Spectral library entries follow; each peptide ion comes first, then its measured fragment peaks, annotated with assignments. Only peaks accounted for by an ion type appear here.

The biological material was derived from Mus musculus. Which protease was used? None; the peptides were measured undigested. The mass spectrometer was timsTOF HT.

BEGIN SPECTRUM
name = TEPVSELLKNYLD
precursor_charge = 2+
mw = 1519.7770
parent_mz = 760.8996
427.222: I = 8 (b4)
514.253: I = 8 (b5)
556.303: I = 9 (b10²⁺)
636.850: I = 7 (y11-H2O²⁺)
637.840: I = 23 (b11²⁺)
645.853: I = 100 (y11²⁺)
652.332: I = 27 (y5)
765.415: I = 11 (y6)
END SPECTRUM
Assignment confidence: 0.99

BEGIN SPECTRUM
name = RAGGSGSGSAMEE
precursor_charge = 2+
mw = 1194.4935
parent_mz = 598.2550
259.092: I = 25 (y2-H2O)
261.091: I = 17 (int(ME))
277.103: I = 12 (y2)
350.163: I = 13 (b9-H2O²⁺)
359.168: I = 13 (b9²⁺)
385.680: I = 21 (b10-H2O²⁺)
390.129: I = 5 (y3-H2O)
394.686: I = 13 (b10²⁺)
408.145: I = 15 (y3)
460.207: I = 10 (b11²⁺)
461.167: I = 3 (y4-H2O)
486.241: I = 7 (b6)
515.719: I = 7 (b12-H2O²⁺)
524.728: I = 14 (b12²⁺)
573.271: I = 4 (b7)
589.251: I = 6 (parent-H2O²⁺)
630.299: I = 5 (b8)
699.321: I = 14 (b9-H2O)
717.329: I = 27 (b9)
760.372: I = 17 (a10)
770.356: I = 4 (b10-H2O)
788.366: I = 100 (b10)
891.414: I = 11 (a11)
919.404: I = 65 (b11)
1048.451: I = 14 (b12)
END SPECTRUM
Assignment confidence: 0.99